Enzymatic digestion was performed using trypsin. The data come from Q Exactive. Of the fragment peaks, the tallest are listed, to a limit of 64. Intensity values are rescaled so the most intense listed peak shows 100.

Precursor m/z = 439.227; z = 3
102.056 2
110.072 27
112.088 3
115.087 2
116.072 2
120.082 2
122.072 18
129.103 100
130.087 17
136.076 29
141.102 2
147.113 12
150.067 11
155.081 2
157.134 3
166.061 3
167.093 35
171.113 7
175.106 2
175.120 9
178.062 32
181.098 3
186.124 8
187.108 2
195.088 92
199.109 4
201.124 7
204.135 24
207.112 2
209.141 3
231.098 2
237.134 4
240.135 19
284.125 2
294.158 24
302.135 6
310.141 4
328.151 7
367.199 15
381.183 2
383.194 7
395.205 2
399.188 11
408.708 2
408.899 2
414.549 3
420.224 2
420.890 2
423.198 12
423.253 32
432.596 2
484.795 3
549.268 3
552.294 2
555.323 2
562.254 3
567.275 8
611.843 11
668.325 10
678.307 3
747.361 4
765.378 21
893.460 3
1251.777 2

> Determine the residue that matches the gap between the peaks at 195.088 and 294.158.
The observed gap, 99.070, agrees with the residue mass of valine (V), 99.068.

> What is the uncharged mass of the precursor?
M = (m/z − 1.00728) × 3 = 1314.659 Da.

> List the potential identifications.
1. GHVEKPTEAYGK: 99%

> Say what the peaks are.
129.103 [y1-H2O], 195.088 [b2], 167.093 [a2], 136.076 [imm Y], 110.072 [imm H], 204.135 [y2], 294.158 [b3], 765.378 [y7], 130.087 [y1-NH3], 367.199 [y3], 147.113 [y1], 423.198 [b4], 399.188 [internal PTEA], 668.325 [y6], 186.124 [y2-H2O], 567.275 [y5], 328.151 [internal PTE], 171.113 [internal PT-CO], 383.194 [y7 2+], 302.135 [internal TEA], 310.141 [internal PTE-H2O], 199.109 [internal PT], 237.134 [internal HV], 747.361 [y7-H2O], 549.268 [y5-H2O], 893.460 [y8], 209.141 [internal HV-CO], 181.098 [internal PT-H2O], 562.254 [internal PTEAY], 231.098 [internal TE], 420.224 [y4-H2O], 102.056 [imm E], 395.205 [a4], 552.294 [y10-H2O 2+], 284.125 [internal TEA-H2O], 187.108 [y2-NH3]

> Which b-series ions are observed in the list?
b2, b3 and b4.

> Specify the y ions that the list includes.
y1, y2, y3, y5, y6, y7 and y8.